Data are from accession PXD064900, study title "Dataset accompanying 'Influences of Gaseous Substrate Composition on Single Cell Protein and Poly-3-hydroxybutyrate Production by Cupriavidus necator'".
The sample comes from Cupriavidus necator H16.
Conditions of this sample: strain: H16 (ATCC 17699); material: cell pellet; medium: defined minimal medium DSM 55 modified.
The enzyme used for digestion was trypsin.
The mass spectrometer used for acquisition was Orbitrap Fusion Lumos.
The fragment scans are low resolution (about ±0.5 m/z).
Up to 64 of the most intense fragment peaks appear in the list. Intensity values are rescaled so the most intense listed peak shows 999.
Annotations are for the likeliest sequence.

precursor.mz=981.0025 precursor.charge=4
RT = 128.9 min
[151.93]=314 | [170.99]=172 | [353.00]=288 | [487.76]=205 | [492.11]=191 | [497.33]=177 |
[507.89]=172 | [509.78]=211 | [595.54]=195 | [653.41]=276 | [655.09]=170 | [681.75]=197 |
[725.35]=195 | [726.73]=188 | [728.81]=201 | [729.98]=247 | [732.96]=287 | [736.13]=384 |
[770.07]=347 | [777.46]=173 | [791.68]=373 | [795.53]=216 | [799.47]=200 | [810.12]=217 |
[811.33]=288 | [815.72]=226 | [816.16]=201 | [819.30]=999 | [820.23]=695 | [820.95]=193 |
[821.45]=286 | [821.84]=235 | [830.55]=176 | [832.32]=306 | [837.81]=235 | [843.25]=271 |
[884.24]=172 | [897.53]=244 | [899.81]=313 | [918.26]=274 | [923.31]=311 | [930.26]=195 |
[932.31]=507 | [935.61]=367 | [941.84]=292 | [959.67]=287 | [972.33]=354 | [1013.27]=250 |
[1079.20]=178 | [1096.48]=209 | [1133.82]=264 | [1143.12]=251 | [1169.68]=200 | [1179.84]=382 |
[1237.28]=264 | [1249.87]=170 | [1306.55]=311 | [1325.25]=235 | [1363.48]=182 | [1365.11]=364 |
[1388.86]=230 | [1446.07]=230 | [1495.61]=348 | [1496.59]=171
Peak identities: none
Interpretation: none found
Measured neutral mass: 3919.981 Da